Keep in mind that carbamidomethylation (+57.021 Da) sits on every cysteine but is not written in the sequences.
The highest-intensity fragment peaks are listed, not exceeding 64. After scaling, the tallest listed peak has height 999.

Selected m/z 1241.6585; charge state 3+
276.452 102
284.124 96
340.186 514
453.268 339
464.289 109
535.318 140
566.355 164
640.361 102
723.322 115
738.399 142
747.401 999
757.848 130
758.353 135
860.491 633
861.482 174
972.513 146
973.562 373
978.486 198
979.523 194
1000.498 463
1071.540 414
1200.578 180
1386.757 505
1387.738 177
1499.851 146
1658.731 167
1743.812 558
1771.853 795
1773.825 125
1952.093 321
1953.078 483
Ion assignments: 464.289 is y4 | 535.318 is y5 +A | 747.401 is y7 +PD | 860.491 is y8 +L | 973.562 is y9 +I | 1386.757 is y13 | 1499.851 is y14 +I | 1952.093 is y18 | 1000.498 is b9 | 1071.540 is b10 +A | 1200.578 is b11 +E | 757.848 is b14^2 +ENA | 1658.731 is b16 +SG | 1771.853 is b17 +I | 284.124 is int PDA | 340.186 is int IPE | 453.268 is int IPEI | 566.355 is int PEIII | 758.353 is b14^2 isotope
Best candidate: RTENIESAVAEENASGIPEIIIGDLQILPDAFVAK, probability 90%
Calculated mass: 3721.9414 Da
Precursor error: +3.3 ppm
Explained intensity: 72%
Cleavages seen: 13 of 34
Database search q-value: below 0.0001
Protein's organism: Streptococcus mutans
Observed mass: 3721.954 Da
Residues whose order the peaks leave open: R1-V9, E12-A14, S15-G16, P18-I21, G23-Q26, P29-D30, F32-K35

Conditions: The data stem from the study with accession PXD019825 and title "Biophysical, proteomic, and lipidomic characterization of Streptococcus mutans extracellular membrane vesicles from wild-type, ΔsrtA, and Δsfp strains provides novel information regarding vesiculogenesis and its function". Organism(s): Streptococcus mutans serotype C. Sample details: material: cytoplasmic membrane; medium: Terleckyj defined medium; genotype: sfp deletion. Peptides were produced with trypsin as the protease. What were the spectra measured on? Q Exactive HF.